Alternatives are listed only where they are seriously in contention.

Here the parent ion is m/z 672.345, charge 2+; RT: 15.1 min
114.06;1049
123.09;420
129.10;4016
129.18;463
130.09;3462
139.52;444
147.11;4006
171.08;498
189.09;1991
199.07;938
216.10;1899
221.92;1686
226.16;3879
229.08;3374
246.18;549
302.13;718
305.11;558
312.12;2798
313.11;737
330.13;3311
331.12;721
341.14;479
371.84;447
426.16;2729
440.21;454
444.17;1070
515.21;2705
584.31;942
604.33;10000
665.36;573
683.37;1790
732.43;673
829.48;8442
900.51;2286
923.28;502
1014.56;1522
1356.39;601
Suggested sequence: [Acetyl]-ADTNAPKPSSSVK (0.99)
Molecular formula: C56H94N16O22; Monoisotopic mass: 1342.6729 Da; Intensity explained: 84%; Cleavages seen: 9 of 12; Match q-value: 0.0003; Source protein: Vacuolar protein sorting-associated protein 21 (SMACR_02172, A0A8S8ZRD8); Protein's organism: Sordaria macrospora; Measured neutral mass: 1342.675 Da
Assignments: 147.11 = y1; 246.18 = y2; 604.33 = y6; 732.43 = y7; 829.48 = y8; 900.51 = y9; 1014.56 = y10; 114.06 = b1; 229.08 = b2; 330.13 = b3; 444.17 = b4; 515.21 = b5; 129.10 = y1-H2O; 130.09 = y1-NH3; 312.12 = b3-H2O; 426.16 = b4-H2O; 302.13 = a3; 216.10 = int(TN); 226.16 = int(PK); 313.11 = int(DTN-H2O); 331.12 = int(DTN); 584.31 = int(PKPSSS)

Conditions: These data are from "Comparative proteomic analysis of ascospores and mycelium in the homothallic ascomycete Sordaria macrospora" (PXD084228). Biological source: Sordaria macrospora. Sample details: genotype: wild type; medium: SWG medium. Proteins were cut into peptides with trypsin. The mass spectrometer used was Q Exactive HF, with HCD as the fragmentation method.